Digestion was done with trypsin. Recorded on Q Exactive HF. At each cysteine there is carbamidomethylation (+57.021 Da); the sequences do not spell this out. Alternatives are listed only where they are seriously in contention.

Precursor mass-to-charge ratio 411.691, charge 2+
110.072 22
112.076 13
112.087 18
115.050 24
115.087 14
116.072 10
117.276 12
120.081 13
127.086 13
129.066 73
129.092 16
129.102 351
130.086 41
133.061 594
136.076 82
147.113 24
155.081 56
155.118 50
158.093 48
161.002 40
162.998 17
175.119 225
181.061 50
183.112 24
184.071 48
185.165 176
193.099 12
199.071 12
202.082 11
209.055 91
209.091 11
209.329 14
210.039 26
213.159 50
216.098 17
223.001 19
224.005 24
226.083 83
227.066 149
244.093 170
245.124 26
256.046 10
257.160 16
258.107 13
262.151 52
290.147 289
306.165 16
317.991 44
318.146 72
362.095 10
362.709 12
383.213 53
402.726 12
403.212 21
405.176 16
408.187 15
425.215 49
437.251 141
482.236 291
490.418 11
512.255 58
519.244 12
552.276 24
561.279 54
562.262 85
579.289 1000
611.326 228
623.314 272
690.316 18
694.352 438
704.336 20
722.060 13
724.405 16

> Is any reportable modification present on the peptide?
No.

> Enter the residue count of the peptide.
Its length is 7 residues.

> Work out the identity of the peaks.
175.119 [y1+], 262.151 [y2+], 425.215 [y3+], 482.236 [y4+], 579.289 [y5+], 290.147 [y5++], 244.093 [b2+], 158.093 [y1-NH3+], 245.124 [y2-NH3+], 408.187 [y3-NH3+], 561.279 [y5-H2O+], 562.262 [y5-NH3+], 690.316 [y6-NH3+], 226.083 [b2-H2O+], 227.066 [b2-NH3+], 216.098 [a2+], 127.086 [internal PG-CO], 155.081 [internal PG], 318.146 [internal PGY], 405.176 [internal PGYS], 112.087 [Imm-R-NH3], 136.076 [Imm-Y]

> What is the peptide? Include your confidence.
  DQPGYSR [99%]
Apparently also in the isolation window: KAADYVR, 2+, precursor 411.73. Ions: 437.251 [y3+], 552.276 [y4+], 623.314 [y5+], 694.352 [y6+]